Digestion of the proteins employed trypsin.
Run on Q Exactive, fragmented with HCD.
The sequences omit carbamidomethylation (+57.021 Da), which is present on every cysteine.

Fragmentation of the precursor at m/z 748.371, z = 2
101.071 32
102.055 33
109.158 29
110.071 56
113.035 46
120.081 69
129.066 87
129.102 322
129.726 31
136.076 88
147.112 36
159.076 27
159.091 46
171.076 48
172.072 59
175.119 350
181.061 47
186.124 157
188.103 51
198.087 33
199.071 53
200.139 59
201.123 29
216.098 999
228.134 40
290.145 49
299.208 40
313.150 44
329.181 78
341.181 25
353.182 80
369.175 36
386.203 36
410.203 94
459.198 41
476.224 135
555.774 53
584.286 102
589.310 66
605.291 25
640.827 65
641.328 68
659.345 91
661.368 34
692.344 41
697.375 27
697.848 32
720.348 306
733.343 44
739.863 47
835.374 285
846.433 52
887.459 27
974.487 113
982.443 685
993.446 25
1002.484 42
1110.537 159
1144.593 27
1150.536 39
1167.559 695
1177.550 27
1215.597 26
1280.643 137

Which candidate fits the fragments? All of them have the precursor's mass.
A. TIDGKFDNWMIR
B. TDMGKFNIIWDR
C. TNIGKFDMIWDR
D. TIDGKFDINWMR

C fits best.

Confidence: confident
Fragment assignments:
| m/z | ion |
|---|---|
| 175.12 | y1 |
| 290.15 | y2 |
| 476.22 | y3 |
| 589.31 | y4 |
| 720.35 | y5 |
| 835.37 | y6 |
| 982.44 | y7 |
| 1110.54 | y8 |
| 555.77 | y8^2+ |
| 1167.56 | y9 |
| 584.29 | y9^2+ |
| 1280.64 | y10 |
| 640.83 | y10^2+ |
| 697.85 | y11^2+ |
| 216.10 | b2 |
| 329.18 | b3 |
| 386.20 | b4 |
| 661.37 | b6 |
| 459.20 | y3-NH3 |
| 1150.54 | y9-NH3 |
| 198.09 | b2-H2O |
| 199.07 | b2-NH3 |
| 369.18 | b4-NH3 |
| 188.10 | a2 |
| 739.86 | prec-NH3^2+ |
| 186.12 | GK internal |
| 200.14 | NI-CO internal |
| 228.13 | NI internal |
| 299.21 | IGK internal |
| 120.08 | F immonium |
| 159.09 | W immonium |
| 641.33 | y10^2+ iso1 |